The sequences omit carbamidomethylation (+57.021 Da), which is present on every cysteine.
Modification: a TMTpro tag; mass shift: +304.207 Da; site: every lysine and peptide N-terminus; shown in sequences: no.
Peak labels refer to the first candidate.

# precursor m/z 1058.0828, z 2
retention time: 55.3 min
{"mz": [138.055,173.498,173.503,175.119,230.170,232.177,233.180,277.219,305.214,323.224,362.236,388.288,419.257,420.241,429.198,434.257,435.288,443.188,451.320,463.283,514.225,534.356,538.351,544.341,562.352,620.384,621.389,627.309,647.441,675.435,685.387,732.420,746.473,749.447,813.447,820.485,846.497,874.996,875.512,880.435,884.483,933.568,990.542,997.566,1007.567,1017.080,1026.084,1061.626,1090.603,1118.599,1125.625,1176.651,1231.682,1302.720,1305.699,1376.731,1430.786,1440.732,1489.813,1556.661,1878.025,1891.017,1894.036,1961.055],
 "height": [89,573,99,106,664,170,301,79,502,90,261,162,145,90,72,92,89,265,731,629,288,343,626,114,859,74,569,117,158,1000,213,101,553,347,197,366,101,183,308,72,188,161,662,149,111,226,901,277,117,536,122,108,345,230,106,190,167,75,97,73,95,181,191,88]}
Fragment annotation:
- 451.32: y1
- 538.35: y2
- 685.39: y3
- 813.45: y4
- 884.48: y5
- 997.57: y6
- 1125.63: y7
- 1440.73: y10
- 362.24: b1
- 463.28: b2
- 562.35: b3
- 675.44: b4
- 746.47: b5
- 875.51: b6
- 990.54: b7
- 1118.60: b8
- 1231.68: b9
- 1302.72: b10
- 1430.79: b11
- 621.39: y3-CH4SO
- 749.45: y4-CH4SO
- 820.49: y5-CH4SO
- 933.57: y6-CH4SO
- 1061.63: y7-CH4SO
- 1176.65: y8-CH4SO
- 1305.70: y9-CH4SO
- 1376.73: y10-CH4SO
- 1489.81: y11-CH4SO
- 544.34: b3-H2O
- 435.29: a2
- 534.36: a3
- 647.44: a4
- 1090.60: a8
- 1026.08: precursor-CH4SO^2+
- 429.20: int. LAED
- 305.21: whole tag
Possible sequences:
* GTVLAEDQLAQM(ox)SK (0.99)
Modified residues: oxidation on M12
Molecular formula: C78[13C]14H157N19[15N]4O30S
Mass error: -1.3 ppm
Protein: Vacuolar-sorting protein SNF8 (Snf8, Q5RK19)
Position in protein: 25-38
Taxon: Rattus norvegicus
Measured neutral mass: 2114.151 Da

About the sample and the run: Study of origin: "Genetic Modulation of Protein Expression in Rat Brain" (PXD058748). This one is from Rattus norvegicus. Sample details: material: whole brain. Digest: trypsin. Note that the data were acquired on Orbitrap Fusion with HCD fragmentation.